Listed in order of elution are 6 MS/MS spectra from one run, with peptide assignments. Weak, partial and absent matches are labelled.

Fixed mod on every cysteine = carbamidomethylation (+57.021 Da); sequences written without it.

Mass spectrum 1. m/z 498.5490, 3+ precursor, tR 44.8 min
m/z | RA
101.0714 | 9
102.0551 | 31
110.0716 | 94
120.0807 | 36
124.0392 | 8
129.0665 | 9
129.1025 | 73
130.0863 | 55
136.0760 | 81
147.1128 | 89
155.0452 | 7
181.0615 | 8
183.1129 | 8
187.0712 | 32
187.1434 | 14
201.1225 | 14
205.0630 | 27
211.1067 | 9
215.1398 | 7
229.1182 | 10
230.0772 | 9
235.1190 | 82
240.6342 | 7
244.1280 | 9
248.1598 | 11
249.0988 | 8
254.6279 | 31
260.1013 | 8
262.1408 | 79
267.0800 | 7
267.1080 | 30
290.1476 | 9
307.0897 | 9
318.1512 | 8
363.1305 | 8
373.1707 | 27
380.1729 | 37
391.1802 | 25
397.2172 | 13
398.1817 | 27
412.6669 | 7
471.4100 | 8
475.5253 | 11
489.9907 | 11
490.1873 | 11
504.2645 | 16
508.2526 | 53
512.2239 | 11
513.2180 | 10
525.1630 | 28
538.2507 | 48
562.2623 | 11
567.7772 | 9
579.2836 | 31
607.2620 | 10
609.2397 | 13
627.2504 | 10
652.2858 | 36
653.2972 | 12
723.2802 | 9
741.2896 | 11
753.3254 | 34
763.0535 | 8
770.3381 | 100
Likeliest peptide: HPYNN[+0.9840]NTNFEDK [medium, 80%]; alternatively HPYNNN[+0.9840]TNFEDK [very low, 10%]; alternatively HPYN[+0.9840]NNTNFEDK [very low, 10%]
The fragments leave the site open.
Species: Homo sapiens
Measured neutral mass: 1492.625 Da
Interpreted peaks (best match):
Imm-E: 102.0551
Imm-H: 110.0716
Imm-F: 120.0807
y1-H2O: 129.1025
y1-NH3: 130.0863
Imm-Y: 136.0760
y1: 147.1128
int NN[+0.9840]: 230.0772
b2: 235.1190
y2-H2O: 244.1280
y2: 262.1408
y3-H2O: 373.1707
b3-H2O: 380.1729
y3: 391.1802
b3: 398.1817
b7-H2O(2+): 412.6669
b4: 512.2239
y4: 538.2507
b5-H2O: 609.2397
b5: 627.2504
y5: 652.2858
b6-H2O: 723.2802
b6: 741.2896

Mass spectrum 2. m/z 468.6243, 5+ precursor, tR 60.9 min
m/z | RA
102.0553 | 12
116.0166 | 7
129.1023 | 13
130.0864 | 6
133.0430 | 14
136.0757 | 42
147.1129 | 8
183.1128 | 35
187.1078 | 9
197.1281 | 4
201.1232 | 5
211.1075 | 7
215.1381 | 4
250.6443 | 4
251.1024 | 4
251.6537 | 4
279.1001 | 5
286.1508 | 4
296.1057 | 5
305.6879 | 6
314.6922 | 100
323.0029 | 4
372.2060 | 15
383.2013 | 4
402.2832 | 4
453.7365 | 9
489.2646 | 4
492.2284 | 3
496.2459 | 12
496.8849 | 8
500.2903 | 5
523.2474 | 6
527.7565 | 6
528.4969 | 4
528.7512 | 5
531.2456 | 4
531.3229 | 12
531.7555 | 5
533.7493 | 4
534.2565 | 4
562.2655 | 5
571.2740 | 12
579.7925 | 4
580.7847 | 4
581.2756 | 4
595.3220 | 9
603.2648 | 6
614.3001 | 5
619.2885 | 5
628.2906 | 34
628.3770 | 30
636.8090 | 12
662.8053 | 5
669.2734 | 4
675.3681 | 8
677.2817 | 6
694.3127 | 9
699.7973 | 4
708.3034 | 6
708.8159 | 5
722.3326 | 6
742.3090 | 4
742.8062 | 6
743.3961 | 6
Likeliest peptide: EVERICRESNCYDPERVK [fairly high, 90%]
Precursor error: +2.4 ppm
Explained intensity: 60%
Bond coverage: 7 of 17
Species: Homo sapiens
Measured neutral mass: 2338.085 Da
Interpreted peaks:
a1: 102.0553
y1-H2O: 129.1023
y1-NH3: 130.0864
Imm-C(cam): 133.0430
Imm-Y: 136.0757
y1: 147.1129
a2: 201.1232
b2-H2O: 211.1075
int ER: 286.1508
y5-H2O(2+): 305.6879
y5(2+): 314.6922
y6(2+): 372.2060
int PER: 383.2013
y3: 402.2832
y7(2+): 453.7365
b4-H2O: 496.2459
b8-H2O(2+): 527.7565
y4: 531.3229
y8(2+): 533.7493
b9-H2O(2+): 571.2740
b10-H2O(2+): 628.2906
y5: 628.3770
b11-H2O(2+): 708.3034
y6: 743.3961

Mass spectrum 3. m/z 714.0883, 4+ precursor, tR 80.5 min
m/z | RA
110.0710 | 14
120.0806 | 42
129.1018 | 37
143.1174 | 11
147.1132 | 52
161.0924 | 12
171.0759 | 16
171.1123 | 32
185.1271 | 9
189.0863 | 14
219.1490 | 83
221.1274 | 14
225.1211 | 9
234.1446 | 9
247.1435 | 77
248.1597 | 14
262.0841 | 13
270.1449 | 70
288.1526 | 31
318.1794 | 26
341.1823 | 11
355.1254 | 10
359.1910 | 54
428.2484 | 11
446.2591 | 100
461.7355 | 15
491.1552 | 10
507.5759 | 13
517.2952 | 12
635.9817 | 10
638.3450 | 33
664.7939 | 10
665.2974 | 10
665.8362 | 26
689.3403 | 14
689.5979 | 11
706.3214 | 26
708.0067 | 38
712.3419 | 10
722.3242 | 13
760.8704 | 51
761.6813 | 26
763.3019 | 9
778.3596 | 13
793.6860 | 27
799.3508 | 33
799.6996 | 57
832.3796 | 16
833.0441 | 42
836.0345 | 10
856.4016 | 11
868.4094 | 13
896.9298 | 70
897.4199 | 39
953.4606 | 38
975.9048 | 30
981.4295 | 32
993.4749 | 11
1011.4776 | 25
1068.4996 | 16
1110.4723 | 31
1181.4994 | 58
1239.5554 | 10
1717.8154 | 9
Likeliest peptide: STVAVNM[+15.9949]NDLGSQPHEDREPVDPTTK [fairly high, 90%]
Precursor error: -0.2 ppm
Explained intensity: 42%
Bond coverage: 12 of 25
Species: Homo sapiens
Measured neutral mass: 2852.324 Da
Interpreted peaks:
Imm-H: 110.0710
y1-H2O: 129.1018
y1: 147.1132
a2: 161.0924
b2-H2O: 171.0759
b2: 189.0863
y2: 248.1597
b3-H2O: 270.1449
b3: 288.1526
b4-H2O: 341.1823
b4: 359.1910
y4-H2O: 428.2484
y4: 446.2591
int NM[+15.9949]ND: 491.1552
y13(3+): 507.5759
y17(3+): 635.9817
y12(2+): 712.3419
y13(2+): 760.8704
y21(3+): 799.3508
y22(3+): 832.3796
y15(2+): 868.4094
y16(2+): 896.9298
y17(2+): 953.4606
y22-NH3(2+): 1239.5554
y15-H2O: 1717.8154

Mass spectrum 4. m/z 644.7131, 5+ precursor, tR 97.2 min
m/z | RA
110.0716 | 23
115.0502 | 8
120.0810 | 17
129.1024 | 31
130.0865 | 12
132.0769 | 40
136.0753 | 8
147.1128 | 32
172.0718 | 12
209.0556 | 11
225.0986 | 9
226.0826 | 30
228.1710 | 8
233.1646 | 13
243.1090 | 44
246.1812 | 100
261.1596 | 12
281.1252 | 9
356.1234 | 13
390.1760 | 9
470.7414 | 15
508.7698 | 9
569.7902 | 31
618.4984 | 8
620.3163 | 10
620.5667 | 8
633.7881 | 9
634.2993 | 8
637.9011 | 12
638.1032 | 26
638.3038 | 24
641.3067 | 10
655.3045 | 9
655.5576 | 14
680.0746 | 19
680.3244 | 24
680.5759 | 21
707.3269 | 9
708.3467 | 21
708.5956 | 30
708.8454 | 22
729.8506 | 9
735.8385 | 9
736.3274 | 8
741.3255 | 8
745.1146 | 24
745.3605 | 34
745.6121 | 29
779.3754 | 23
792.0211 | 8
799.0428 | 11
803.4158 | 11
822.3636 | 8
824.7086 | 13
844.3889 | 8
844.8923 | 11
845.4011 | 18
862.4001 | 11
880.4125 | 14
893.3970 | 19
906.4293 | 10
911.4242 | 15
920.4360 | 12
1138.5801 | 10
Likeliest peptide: NQFIVSHSENQERNDSPVPTHDEVVDVK [fairly high, 90%]
Precursor error: +1.9 ppm
Explained intensity: 38%
Bond coverage: 10 of 27
Species: Homo sapiens
Measured neutral mass: 3218.529 Da
Interpreted peaks:
Imm-H: 110.0716
Imm-F: 120.0810
y1-H2O: 129.1024
y1-NH3: 130.0865
y1: 147.1128
b2-H2O: 225.0986
b2-NH3: 226.0826
y2-H2O: 228.1710
b2: 243.1090
y2: 246.1812
b3: 390.1760
y8(2+): 470.7414
y10(2+): 569.7902
prec-NH3(5+): 641.3067
b12(2+): 707.3269
y7: 803.4158
y22(3+): 844.3889
y24(3+): 906.4293
y10: 1138.5801

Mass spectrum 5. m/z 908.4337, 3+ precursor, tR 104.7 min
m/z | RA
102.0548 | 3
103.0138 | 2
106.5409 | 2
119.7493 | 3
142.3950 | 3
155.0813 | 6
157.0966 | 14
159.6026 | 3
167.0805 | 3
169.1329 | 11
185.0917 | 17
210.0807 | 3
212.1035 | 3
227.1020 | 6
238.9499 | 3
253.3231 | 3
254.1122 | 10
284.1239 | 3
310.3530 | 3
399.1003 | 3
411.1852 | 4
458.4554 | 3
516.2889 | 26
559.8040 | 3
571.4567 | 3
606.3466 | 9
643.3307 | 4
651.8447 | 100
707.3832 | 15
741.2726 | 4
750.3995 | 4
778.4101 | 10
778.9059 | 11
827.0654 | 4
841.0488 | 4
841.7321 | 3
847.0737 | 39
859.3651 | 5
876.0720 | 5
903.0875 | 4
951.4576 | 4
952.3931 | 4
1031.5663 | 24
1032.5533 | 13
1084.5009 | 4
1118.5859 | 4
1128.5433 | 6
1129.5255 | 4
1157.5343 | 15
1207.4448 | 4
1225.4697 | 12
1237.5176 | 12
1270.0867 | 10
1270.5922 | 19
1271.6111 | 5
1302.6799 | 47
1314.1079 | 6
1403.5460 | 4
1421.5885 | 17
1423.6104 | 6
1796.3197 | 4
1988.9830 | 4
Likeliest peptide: PSPEGPEEESEGPVPSSPNITMATRK [fairly high, 90%]
Precursor error: +1.4 ppm
Explained intensity: 71%
Bond coverage: 11 of 25
Species: Homo sapiens
Measured neutral mass: 2722.279 Da
Interpreted peaks:
Imm-E: 102.0548
int GP: 155.0813
a2: 157.0966
b2-H2O: 167.0805
b2: 185.0917
int PN: 212.1035
int PE: 227.1020
int PEG: 284.1239
b4: 411.1852
y9(2+): 516.2889
y10(2+): 559.8040
y5: 606.3466
y12-NH3(2+): 643.3307
y12(2+): 651.8447
y6: 707.3832
y15(2+): 778.4101
y15(2+) M+1: 778.9059
y24(3+): 847.0737
b9: 952.3931
y9: 1031.5663
y10: 1118.5859
y21(2+): 1128.5433
b12: 1225.4697
y24(2+): 1270.0867
y24(2+) M+1: 1270.5922
y12: 1302.6799
b14: 1421.5885

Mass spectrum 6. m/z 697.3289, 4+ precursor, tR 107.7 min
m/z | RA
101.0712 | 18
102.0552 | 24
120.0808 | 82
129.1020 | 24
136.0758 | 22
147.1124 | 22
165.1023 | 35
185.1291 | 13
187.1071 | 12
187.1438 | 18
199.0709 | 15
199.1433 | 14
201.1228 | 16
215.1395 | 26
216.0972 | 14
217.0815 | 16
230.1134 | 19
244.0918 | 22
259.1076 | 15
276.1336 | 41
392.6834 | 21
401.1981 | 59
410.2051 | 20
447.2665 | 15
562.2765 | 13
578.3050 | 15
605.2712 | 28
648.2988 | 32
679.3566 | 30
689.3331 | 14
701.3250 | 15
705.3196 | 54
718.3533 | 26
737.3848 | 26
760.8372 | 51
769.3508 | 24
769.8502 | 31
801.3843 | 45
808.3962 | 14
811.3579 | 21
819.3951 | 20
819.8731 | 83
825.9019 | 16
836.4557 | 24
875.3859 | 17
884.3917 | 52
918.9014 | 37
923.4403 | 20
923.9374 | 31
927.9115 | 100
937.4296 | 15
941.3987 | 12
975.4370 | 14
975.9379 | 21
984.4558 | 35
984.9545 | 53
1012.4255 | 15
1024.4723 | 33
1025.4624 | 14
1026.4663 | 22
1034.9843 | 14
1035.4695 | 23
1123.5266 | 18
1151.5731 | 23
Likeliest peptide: FQGASNLTLSETQNGDVSEETMGSRK [high, 99%]
Precursor error: +1.4 ppm
Explained intensity: 75%
Bond coverage: 18 of 25
Species: Homo sapiens
Measured neutral mass: 2785.286 Da
Interpreted peaks:
Imm-Q: 101.0712
Imm-E: 102.0552
Imm-F: 120.0808
y1-H2O: 129.1020
y1: 147.1124
int VS: 187.1071
int LT-CO: 187.1438
int SE-H2O: 199.0709
int LS: 201.1228
int LT: 215.1395
int GAS: 216.0972
int SE: 217.0815
int TQ: 230.1134
b2-NH3: 259.1076
b2: 276.1336
y4: 447.2665
y10(2+): 562.2765
y5: 578.3050
b6: 605.2712
y12(2+): 648.2988
y6: 679.3566
b7-NH3: 701.3250
y13(2+): 705.3196
b7: 718.3533
y14-NH3(2+): 760.8372
y14(2+): 769.3508
y14(2+) M+1: 769.8502
b8-H2O: 801.3843
y7: 808.3962
y15-NH3(2+): 811.3579
b8: 819.3951
y15(2+): 819.8731
y16-H2O(2+): 875.3859
y16(2+): 884.3917
y17-H2O(2+): 918.9014
y17(2+): 927.9115
y8: 937.4296
y18-H2O(2+): 975.4370
y18-NH3(2+): 975.9379
y18(2+): 984.4558
y18(2+) M+1: 984.9545
y9: 1024.4723
y19-NH3(2+): 1026.4663
y19(2+): 1034.9843
y10: 1123.5266

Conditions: Species: Homo sapiens. Sample details: material: colorectal tissue, microdissected cells (FFPE); clinical group: adenoma. Digestion of the proteins employed trypsin. Ion dissociation was performed by HCD.